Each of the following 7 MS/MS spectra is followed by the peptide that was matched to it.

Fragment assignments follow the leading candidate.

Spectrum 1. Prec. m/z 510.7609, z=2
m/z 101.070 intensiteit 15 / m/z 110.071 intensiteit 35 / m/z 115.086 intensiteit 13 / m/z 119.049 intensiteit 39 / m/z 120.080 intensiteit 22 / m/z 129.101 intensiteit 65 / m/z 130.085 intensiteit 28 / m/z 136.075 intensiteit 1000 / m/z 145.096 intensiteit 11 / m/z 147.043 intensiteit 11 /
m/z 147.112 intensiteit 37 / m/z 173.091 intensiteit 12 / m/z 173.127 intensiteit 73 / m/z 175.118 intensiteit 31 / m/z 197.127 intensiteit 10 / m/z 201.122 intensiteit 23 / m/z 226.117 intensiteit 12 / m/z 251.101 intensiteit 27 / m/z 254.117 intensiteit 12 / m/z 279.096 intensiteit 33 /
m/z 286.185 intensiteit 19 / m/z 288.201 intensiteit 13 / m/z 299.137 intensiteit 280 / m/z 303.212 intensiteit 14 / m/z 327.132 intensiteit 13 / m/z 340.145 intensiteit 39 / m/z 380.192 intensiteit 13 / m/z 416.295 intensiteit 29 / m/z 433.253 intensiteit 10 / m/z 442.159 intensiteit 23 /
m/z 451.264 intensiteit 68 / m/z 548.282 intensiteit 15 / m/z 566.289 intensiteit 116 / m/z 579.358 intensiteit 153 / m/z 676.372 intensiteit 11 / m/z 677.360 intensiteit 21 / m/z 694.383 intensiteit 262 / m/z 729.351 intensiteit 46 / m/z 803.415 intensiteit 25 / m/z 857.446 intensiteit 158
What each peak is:
y1-H2O: 129.101
y1-NH3: 130.085
Imm-Y: 136.075
y1: 147.112
internal-YD-CO: 251.101
internal-YD: 279.096
y2-NH3: 286.185
a2: 299.137
y2: 303.212
b2: 327.132
y3: 416.295
internal-YLR: 433.253
b3: 442.159
internal-DYLR: 548.282
y4: 579.358
y5-H2O: 676.372
y5-NH3: 677.360
y5: 694.383
y6: 857.446
Rank 1: YYDYLRK
Posterior probability: 99%
Bond coverage: 6 of 6
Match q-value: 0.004

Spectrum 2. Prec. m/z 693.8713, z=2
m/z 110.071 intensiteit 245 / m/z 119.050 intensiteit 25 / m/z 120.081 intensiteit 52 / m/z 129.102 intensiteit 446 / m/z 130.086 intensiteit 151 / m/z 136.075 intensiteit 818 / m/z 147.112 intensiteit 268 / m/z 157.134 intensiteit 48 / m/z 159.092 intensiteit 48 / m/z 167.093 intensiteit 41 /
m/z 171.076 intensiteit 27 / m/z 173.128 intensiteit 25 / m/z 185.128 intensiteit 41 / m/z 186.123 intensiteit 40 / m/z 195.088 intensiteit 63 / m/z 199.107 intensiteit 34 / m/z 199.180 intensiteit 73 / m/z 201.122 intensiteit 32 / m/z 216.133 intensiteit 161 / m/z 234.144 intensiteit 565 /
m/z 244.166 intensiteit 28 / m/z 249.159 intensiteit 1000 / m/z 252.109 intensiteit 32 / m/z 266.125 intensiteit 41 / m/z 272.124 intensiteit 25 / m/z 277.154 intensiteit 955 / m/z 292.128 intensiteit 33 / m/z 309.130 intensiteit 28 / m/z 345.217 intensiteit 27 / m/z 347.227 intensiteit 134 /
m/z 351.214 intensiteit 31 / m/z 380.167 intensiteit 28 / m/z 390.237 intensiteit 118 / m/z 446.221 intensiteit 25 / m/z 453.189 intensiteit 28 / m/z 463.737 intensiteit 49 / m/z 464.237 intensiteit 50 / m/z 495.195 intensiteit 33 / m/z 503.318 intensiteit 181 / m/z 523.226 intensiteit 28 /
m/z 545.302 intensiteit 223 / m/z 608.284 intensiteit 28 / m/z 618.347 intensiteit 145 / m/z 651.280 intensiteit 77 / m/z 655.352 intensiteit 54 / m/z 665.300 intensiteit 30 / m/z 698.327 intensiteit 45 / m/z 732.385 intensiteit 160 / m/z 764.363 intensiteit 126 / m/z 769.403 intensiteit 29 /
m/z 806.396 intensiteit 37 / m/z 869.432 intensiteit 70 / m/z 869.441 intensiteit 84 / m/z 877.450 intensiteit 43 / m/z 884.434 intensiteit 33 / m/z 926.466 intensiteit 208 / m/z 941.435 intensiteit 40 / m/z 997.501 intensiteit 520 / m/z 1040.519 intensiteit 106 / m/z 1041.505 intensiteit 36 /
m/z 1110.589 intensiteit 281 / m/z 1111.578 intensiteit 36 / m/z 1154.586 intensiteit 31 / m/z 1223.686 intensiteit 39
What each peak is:
Imm-H: 110.071
y1-H2O: 129.102
y1-NH3: 130.086
Imm-Y: 136.075
y1: 147.112
internal-GH-CO: 167.093
internal-IS-CO: 173.128
internal-GH: 195.088
internal-IS: 201.122
y2-H2O: 216.133
y2: 234.144
a2: 249.159
internal-HQ: 266.125
internal-DGV: 272.124
b2: 277.154
y3: 347.227
y5: 503.318
y6: 618.347
b7: 769.403
b8: 884.434
b9: 941.435
b10: 1040.519
y11: 1110.589
y12: 1223.686
Rank 1: YIVAGHQDGVISK
Posterior probability: 99%
Bond coverage: 8 of 12
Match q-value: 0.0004

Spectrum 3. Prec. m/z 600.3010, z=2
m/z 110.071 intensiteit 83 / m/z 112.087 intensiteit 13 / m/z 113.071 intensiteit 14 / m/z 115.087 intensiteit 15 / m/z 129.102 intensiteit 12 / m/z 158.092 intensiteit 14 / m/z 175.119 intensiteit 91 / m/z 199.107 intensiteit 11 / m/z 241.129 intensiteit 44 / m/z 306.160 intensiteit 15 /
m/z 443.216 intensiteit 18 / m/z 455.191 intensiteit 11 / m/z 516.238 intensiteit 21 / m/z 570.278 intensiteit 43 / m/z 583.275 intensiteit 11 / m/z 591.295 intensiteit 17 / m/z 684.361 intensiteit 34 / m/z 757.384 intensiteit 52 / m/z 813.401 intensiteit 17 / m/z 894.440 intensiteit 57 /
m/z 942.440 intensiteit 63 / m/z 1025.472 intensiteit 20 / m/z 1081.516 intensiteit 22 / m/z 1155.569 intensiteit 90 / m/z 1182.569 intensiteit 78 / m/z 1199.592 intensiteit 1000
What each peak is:
Imm-H: 110.071
Imm-R-NH3: 112.087
y1-NH3: 158.092
y1: 175.119
b2-NH3: 241.129
y2: 306.160
y3: 443.216
b4: 516.238
prec-H2O(2+): 591.295
y5: 684.361
b6: 757.384
y6: 813.401
b7: 894.440
y7: 942.440
b8: 1025.472
y8-NH3: 1081.516
prec: 1199.592
Rank 1: TREEIQHMR
Posterior probability: 99%
Bond coverage: 6 of 8
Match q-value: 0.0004

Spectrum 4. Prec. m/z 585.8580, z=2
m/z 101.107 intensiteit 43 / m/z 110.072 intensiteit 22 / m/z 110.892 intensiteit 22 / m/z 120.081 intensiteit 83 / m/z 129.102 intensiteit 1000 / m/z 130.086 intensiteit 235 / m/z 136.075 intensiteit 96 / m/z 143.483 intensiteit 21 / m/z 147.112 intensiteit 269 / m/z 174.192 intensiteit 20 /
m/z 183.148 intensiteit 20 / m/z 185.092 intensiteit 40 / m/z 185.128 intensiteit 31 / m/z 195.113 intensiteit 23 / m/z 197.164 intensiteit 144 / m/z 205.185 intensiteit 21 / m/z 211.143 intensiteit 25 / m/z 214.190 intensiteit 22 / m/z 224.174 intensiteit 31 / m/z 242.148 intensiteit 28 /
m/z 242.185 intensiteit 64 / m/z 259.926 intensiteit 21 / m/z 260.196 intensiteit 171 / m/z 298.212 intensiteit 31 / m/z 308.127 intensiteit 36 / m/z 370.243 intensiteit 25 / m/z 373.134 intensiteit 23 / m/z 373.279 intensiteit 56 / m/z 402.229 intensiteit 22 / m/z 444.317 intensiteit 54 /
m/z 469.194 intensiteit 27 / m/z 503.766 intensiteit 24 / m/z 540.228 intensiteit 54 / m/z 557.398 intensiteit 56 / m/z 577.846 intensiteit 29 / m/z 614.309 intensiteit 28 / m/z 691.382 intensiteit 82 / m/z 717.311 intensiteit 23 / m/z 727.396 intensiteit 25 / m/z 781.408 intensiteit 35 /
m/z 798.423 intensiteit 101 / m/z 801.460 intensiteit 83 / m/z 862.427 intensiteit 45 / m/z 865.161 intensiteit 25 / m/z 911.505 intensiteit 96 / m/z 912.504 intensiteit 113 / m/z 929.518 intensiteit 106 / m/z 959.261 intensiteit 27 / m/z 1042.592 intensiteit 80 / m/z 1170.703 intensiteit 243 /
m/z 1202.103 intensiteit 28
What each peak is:
Imm-K: 101.107
y1-H2O: 129.102
y1-NH3: 130.086
y1: 147.112
y2-H2O: 242.185
y2: 260.196
internal-IAL: 298.212
y3: 373.279
y4: 444.317
y5: 557.398
b5: 614.309
b6: 727.396
b7-NH3: 781.408
b7: 798.423
b8: 911.505
prec: 1170.703
Rank 1: NEKLEIALIK
Posterior probability: 99%
Bond coverage: 5 of 9
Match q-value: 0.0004

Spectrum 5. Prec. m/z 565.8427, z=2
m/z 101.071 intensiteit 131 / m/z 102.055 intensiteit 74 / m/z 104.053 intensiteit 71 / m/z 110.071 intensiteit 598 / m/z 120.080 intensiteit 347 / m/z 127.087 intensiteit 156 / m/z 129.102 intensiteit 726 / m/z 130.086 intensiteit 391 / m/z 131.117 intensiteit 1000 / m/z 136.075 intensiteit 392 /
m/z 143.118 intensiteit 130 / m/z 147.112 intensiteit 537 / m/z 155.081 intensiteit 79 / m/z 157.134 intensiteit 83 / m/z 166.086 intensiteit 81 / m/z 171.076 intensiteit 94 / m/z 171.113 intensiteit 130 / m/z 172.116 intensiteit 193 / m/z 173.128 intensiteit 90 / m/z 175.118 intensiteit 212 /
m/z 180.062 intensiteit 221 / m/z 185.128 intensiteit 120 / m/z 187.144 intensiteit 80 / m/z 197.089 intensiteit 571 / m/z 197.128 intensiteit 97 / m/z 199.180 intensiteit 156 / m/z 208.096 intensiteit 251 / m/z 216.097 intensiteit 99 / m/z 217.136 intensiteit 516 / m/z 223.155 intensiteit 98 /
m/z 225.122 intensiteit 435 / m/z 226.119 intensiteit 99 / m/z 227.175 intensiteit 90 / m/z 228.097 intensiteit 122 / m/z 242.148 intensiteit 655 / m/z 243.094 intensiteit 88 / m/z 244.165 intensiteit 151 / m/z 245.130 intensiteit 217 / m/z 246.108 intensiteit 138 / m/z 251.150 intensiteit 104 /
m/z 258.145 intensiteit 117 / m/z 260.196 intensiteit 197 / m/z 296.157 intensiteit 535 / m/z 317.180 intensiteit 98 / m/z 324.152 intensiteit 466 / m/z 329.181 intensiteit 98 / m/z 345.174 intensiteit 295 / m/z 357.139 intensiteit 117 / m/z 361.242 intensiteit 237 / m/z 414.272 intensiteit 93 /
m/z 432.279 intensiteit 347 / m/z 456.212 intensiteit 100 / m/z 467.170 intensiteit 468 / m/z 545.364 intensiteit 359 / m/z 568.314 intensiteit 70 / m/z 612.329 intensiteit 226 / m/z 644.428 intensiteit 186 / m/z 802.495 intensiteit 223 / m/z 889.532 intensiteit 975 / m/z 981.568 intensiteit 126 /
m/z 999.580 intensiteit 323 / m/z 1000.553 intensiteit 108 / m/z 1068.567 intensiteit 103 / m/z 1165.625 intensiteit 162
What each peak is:
Imm-Q: 101.071
y1-H2O: 129.102
y1-NH3: 130.086
y1: 147.112
b2-NH3: 225.122
internal-SSA-H2O: 228.097
b2: 242.148
internal-SSA: 246.108
internal-SAV: 258.145
y2: 260.196
b3: 329.181
internal-SSAV: 345.174
y3: 361.242
y4-H2O: 414.272
y4: 432.279
y5: 545.364
b6-H2O: 568.314
y6: 644.428
y8: 802.495
y9: 889.532
y10-H2O: 999.580
y10-NH3: 1000.553
Rank 1: IQSSAVIATIK
Posterior probability: 99%
Bond coverage: 8 of 10
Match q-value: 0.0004

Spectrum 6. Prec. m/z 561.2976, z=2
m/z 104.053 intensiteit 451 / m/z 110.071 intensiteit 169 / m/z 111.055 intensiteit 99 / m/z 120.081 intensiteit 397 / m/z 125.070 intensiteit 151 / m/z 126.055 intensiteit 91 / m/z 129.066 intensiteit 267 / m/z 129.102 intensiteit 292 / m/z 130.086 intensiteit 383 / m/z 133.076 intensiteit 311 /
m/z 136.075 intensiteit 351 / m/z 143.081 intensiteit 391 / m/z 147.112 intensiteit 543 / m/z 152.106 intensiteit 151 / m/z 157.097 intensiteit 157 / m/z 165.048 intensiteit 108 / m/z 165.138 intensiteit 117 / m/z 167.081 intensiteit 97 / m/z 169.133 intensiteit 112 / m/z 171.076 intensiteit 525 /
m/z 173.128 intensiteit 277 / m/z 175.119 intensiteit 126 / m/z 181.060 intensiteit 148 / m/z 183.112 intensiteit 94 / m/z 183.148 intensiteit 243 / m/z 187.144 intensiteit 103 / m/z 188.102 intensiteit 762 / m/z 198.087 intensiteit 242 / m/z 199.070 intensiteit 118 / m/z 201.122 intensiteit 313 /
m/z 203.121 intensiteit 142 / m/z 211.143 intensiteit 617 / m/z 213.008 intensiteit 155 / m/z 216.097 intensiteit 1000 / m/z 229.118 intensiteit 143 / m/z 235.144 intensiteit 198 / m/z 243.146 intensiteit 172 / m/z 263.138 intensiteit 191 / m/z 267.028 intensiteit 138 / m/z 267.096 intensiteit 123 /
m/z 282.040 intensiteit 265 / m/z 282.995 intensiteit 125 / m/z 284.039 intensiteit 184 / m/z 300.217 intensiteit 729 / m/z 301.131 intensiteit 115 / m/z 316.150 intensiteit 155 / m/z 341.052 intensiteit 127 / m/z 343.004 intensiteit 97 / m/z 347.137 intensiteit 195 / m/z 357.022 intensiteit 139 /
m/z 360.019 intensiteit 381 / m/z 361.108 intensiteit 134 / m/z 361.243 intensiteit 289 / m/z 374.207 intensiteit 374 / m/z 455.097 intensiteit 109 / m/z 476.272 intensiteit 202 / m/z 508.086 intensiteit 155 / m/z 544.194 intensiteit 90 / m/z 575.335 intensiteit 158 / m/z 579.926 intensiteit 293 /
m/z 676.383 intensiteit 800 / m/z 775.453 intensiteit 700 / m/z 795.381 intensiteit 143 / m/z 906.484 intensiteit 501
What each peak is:
Imm-M: 104.053
y1-H2O: 129.102
y1-NH3: 130.086
y1: 147.112
a2: 188.102
b2-H2O: 198.087
b2-NH3: 199.070
b2: 216.097
internal-TVD: 316.150
b3: 347.137
y3: 361.243
y4: 476.272
y5: 575.335
y6: 676.383
y7: 775.453
y8: 906.484
Rank 1: NTMVTVDTLK
Posterior probability: 99%
Bond coverage: 7 of 9
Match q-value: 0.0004

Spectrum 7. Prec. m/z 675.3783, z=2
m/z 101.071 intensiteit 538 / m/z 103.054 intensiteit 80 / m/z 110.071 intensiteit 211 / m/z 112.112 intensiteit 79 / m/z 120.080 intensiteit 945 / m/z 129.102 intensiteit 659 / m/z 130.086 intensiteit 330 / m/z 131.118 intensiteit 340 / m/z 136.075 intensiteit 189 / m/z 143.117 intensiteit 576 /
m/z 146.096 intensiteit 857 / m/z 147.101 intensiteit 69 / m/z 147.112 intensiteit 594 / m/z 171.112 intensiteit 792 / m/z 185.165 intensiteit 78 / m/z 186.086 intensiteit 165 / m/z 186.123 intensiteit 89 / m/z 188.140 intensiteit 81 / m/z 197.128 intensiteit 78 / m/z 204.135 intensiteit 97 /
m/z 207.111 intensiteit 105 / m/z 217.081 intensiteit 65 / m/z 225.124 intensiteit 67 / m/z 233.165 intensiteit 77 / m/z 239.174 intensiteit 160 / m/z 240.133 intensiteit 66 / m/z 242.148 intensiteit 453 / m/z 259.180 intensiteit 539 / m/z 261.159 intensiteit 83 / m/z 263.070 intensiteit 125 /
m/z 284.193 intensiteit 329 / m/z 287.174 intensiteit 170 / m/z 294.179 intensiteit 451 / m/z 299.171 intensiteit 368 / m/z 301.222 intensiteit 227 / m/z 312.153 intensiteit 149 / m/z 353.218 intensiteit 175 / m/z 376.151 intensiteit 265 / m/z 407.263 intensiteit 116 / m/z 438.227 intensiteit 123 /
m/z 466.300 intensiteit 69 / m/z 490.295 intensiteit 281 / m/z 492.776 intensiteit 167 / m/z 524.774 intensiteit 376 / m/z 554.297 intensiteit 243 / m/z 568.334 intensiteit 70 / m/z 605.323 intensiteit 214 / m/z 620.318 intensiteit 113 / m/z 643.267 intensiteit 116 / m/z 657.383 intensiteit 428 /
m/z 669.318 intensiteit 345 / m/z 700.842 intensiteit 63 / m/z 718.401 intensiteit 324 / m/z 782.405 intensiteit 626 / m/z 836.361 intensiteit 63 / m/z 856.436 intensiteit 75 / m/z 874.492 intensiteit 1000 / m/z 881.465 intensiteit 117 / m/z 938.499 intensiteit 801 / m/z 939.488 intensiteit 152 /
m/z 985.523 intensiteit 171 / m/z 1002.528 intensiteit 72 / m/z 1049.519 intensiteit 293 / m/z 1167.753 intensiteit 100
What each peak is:
Imm-Q: 101.071
Imm-F: 120.080
y1-H2O: 129.102
y1-NH3: 130.086
a2: 143.117
y1: 147.112
b2: 171.112
internal-QG: 186.086
internal-LF-CO: 233.165
internal-LQ: 242.148
internal-LF: 261.159
internal-DM[Oxidation]: 263.070
b3: 284.193
y2: 294.179
internal-GLQ: 299.171
internal-IDM[Oxidation]: 376.151
y3: 407.263
y4-CH4SO: 490.295
y9-H2O(2+): 524.774
y4: 554.297
b6: 568.334
y5-CH4SO: 605.323
y5: 669.318
y6: 782.405
y8-CH4SO: 874.492
y7: 881.465
y8: 938.499
y9-NH3: 1049.519
Rank 1: LGLQGVIDM[Oxidation]LFK
Posterior probability: 99%
Bond coverage: 10 of 11
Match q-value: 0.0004

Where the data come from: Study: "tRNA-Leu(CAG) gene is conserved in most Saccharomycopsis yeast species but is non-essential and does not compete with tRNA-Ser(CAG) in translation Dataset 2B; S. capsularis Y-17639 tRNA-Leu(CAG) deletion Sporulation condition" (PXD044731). Sample species: Saccharomycopsis capsularis. The study asks whether the conserved tRNA-Leu(CAG) gene in Saccharomycopsis yeasts, which translate CUG as serine, contributes to translation, particularly during sporulation. This dataset covers a tRNA-Leu(CAG) deletion strain of S. capsularis grown under sporulation conditions, analysed by shotgun proteomics to check how CUG codons are translated. Proteins were digested with trypsin. The spectra were recorded on Q Exactive. Multiply charged fragments may be listed at their singly charged m/z, since the data were charge-deconvoluted.